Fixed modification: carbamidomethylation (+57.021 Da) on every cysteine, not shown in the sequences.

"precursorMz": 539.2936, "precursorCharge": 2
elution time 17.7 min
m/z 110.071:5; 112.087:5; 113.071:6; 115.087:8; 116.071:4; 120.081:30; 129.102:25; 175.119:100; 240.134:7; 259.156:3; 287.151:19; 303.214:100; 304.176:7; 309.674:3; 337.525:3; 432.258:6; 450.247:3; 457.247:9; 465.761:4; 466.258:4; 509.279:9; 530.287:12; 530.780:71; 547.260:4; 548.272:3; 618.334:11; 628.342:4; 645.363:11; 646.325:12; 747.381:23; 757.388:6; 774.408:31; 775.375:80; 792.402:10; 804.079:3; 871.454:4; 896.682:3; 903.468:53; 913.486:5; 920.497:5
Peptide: FRENVEKR [confident]
Modifications: none
Formula: C46H76N16O14
Monoisotopic mass: 1076.5727 Da
Error: -0.0 ppm
Intensity explained: 85%
Backbone bonds with an ion: 7 of 7
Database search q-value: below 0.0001
Protein match: Transmembrane 9 superfamily member 1 (TM9SF1, O15321)
Position in protein: 97-104
Organism: Homo sapiens
Precursor neutral mass: 1076.573 Da
Order not fixed by the main ion series: none
Marked peaks: {"y1 +R": 175.119, "y2 +K": 303.214, "y3 +E": 432.258, "y5 +NV": 645.363, "y6 +E": 774.408, "y7²⁺ +R": 465.761, "b2 +FR": 304.176, "b4 +EN": 547.260, "b5 +V": 646.325, "b6 +E": 775.375, "b7 +K": 903.468, "y5-NH3": 628.342, "y6-NH3": 757.388, "y7-NH3": 913.486, "y7-NH3²⁺": 457.247, "b2-NH3": 287.151, "a5": 618.334, "a6": 747.381, "precursor-H2O²⁺": 530.287, "precursor-NH3²⁺": 530.780, "immonium R-NH3": 112.087, "immonium F": 120.081}

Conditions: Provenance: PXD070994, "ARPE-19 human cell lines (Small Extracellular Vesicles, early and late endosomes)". The sample was taken from Homo sapiens. Sample details: strain: ARPE-19; material: late endosomes; genotype: wild type. Cleavage enzyme: trypsin. MS used: Q Exactive HF.